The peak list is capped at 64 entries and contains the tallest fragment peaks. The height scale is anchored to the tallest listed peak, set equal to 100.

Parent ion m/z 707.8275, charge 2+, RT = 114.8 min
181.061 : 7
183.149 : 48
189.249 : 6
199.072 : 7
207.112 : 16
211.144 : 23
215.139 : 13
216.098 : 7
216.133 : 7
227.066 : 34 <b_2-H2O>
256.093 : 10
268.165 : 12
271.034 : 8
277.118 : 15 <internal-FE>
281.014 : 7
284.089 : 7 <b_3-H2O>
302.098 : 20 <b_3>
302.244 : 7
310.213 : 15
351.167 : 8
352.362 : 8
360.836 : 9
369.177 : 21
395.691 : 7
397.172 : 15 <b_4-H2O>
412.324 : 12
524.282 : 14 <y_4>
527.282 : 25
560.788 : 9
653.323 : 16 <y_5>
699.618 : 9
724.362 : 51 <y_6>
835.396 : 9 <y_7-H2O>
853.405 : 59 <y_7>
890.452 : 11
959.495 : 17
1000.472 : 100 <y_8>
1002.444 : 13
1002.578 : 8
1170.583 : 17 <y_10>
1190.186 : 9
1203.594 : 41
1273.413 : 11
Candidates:
  EDGLFEAESYVR 0.99
Backbone bonds with an ion: 7 of 11
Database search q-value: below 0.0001
Protein match: Homoserine O-acetyltransferase (metXA, Q8KES7)
Order not fixed by the main ion series: E1-D2, S9-R12

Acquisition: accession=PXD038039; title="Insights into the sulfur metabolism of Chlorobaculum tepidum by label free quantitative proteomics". The sample was obtained from Chlorobaculum tepidum TLS. Sample details: material: whole cell lysate; time: 40 hours post incubation. The digesting enzyme was trypsin. Fragmentation used: HCD.